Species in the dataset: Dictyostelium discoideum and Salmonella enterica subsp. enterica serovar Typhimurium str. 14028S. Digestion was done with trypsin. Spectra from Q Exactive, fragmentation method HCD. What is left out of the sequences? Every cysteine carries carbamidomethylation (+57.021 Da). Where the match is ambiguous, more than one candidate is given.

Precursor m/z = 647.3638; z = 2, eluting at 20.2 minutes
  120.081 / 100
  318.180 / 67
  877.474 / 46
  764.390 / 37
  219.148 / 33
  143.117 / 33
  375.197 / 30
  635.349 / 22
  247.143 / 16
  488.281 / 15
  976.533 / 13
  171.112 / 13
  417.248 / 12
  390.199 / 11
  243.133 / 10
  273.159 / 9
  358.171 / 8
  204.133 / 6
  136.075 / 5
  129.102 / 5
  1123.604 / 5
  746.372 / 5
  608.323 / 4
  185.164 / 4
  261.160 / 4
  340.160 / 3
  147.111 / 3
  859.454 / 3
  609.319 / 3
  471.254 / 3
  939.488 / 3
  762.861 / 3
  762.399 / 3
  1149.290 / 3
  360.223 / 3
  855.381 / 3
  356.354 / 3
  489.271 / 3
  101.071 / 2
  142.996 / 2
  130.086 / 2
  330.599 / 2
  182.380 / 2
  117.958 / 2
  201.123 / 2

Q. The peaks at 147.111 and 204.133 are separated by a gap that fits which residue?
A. The gap amounts to 57.022; the matching residue is glycine (G) at residue mass 57.021.

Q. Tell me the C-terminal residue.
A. Lysine, written K.

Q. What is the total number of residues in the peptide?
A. Residue count: 12.

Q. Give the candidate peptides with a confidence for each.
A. GIFVIEFIGNGK
Posterior probability: 0.85
Lower-ranked matches: GIFVIEFINGGK, 0.15
Two adjacent residues could be the other way round.

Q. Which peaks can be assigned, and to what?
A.
- 120.081: Imm-F
- 318.180: b3
- 877.474: y8
- 764.390: y7
- 219.148: int. FV-CO
- 143.117: a2
- 375.197: y4
- 635.349: y6
- 247.143: int. FV
- 488.281: y5
- 171.112: b2
- 417.248: b4
- 390.199: int. IEF
- 243.133: int. IE
- 358.171: y4-NH3
- 204.133: y2
- 129.102: y1-H2O
- 1123.604: y10
- 746.372: y7-H2O
- 261.160: int. IF
- 147.111: y1
- 471.254: y5-NH3
- 489.271: int. FVIE
- 130.086: y1-NH3

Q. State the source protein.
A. Actin-binding protein F (abpF, Q54ET6, Dictyostelium discoideum), residues 537 to 548.

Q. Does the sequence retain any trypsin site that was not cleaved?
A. No missed cleavages.

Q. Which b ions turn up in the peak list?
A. b2, b3 and b4.

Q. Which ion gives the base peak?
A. Peak m/z 120.081 -> Imm-F: the immonium ion of phenylalanine.